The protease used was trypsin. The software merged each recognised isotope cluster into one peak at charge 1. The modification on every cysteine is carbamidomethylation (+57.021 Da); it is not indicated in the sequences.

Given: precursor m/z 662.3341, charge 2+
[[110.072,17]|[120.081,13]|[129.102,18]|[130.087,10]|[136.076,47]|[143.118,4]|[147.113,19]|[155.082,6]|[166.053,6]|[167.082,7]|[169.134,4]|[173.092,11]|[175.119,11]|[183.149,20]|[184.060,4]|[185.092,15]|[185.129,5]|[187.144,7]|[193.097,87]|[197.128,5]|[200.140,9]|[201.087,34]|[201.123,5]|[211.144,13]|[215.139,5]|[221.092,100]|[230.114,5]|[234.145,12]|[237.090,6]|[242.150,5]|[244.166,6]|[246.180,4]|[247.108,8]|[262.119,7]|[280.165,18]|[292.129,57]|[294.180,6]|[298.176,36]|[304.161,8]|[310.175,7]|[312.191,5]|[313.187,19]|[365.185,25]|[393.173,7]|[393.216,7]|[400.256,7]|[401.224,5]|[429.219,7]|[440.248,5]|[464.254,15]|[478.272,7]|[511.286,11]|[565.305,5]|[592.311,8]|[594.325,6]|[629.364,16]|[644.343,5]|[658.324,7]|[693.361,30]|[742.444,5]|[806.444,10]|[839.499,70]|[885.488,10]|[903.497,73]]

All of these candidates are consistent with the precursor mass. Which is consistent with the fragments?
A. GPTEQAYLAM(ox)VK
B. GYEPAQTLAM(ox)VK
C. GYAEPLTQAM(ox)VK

Answer: C, GYAEPLTQAM(ox)VK. Series b and y, matched ions: 5 for A, 6 for B and 10 for C.

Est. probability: 0.99
Fragment assignments:
- y1-18, 129.102
- y1-17, 130.087
- immonium Y, 136.076
- y1, 147.113
- int. AE-28, 173.092
- int. PL-28, 183.149
- int. LT-28, 187.144
- a2, 193.097
- int. LT-18, 197.128
- int. AE, 201.087
- int. PL, 211.144
- int. LT, 215.139
- b2, 221.092
- int. TQ, 230.114
- y2, 246.180
- b3, 292.129
- int. PLT-18, 294.180
- int. PLT, 312.191
- y3, 393.216
- y4-64, 400.256
- int. PLTQ, 440.248
- y4, 464.254
- int. PLTQA, 511.286
- y5, 592.311
- y6-64, 629.364
- int. PLTQAM(ox), 658.324
- y6, 693.361
- y7-64, 742.444
- y7, 806.444
- y8-64, 839.499
- y8-18, 885.488
- y8, 903.497